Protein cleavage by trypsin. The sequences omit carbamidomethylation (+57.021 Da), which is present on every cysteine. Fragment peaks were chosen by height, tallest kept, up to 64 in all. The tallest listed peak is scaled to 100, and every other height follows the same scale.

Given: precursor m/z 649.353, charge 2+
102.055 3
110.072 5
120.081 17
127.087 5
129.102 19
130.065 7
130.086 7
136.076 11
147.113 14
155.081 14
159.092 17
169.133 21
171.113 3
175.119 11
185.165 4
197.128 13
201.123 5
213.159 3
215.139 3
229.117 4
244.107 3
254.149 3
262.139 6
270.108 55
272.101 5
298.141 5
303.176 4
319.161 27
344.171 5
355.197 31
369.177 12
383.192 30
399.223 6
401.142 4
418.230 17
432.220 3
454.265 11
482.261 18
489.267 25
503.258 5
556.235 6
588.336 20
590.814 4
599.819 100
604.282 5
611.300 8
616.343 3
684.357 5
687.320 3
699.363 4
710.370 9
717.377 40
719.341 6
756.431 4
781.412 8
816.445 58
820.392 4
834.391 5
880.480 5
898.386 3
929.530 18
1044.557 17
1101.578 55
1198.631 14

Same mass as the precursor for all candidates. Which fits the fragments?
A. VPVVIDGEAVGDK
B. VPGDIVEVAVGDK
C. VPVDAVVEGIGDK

B; VPGDIVEVAVGDK. The counts of b and y ions that match are 10 for A, 19 for B and 11 for C.

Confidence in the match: 99%
Annotated peaks: 599.819 (y12^2), 816.445 (y8), 1101.578 (y11), 270.108 (PGD internal), 717.377 (y7), 383.192 (PGDI internal), 319.161 (y3), 489.267 (y5), 169.133 (a2), 588.336 (y6), 129.102 (y1-H2O), 929.530 (y9), 482.261 (b5), 418.230 (y4), 1044.557 (y10), 155.081 (PG internal), 1198.631 (y12), 147.113 (y1), 197.128 (b2), 369.177 (b4), 454.265 (a5), 710.370 (b7), 611.300 (PGDIVE internal), 130.086 (y1-NH3), 262.139 (y2), 399.223 (VEVA internal), 880.480 (b9), 201.123 (DI-CO internal), 127.087 (PG-CO internal), 185.165 (IV-CO internal), 590.814 (y12-H2O^2), 229.117 (DI internal), 699.363 (y7-H2O), 213.159 (IV internal), 102.055 (imm(E)), 171.113 (VA internal), 254.149 (b3)